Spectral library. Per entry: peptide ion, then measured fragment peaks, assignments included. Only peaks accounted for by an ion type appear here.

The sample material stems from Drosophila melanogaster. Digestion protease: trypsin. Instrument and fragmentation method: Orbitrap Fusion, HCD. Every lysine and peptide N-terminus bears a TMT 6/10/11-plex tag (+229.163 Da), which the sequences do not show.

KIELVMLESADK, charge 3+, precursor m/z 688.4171
215.139 7 internal IE-28
230.170 99 whole tag
243.133 6 internal IE
350.759 6 b2^2
376.275 100 y1
415.280 79 b3^2
471.822 71 b4^2
491.302 25 y2
521.356 82 b5^2
562.339 23 y3
586.876 50 b6^2
587.378 59 b6^2 iso1
587.426 9 b1
643.418 17 b7^2
643.920 19 b7^2 iso1
649.371 52 y4
707.939 10 b8^2
760.402 12 y5-18
778.413 42 y5
829.554 14 b3
891.497 27 y6
942.638 19 b4
1022.537 22 y7
1041.705 17 b5
Match confidence: firm

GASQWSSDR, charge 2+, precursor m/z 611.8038
158.092 16 y1-17
159.092 28 imm. W
175.071 3 internal SS
175.119 100 y1
203.066 4 internal SD
216.098 5 internal SQ
230.170 42 whole tag
259.197 5 a1
273.119 13 y2-17
274.118 4 internal WS
287.191 14 b1
290.145 5 y2
330.233 12 a2
358.228 16 b2
360.151 11 y3-17
377.177 5 y3
417.265 6 a3
445.260 24 b3
447.183 7 y4-17
464.209 10 y4
545.324 19 a4
555.308 7 b4-18
573.319 76 b4
602.799 18 precursor-18^2
633.262 5 y5-17
650.289 12 y5
731.403 20 a5
759.398 23 b5
778.348 5 y6
818.436 4 a6
828.420 4 b6-18
846.430 14 b6
865.379 11 y7
933.462 5 b7
936.417 8 y8
1048.497 22 b8
Match confidence: firm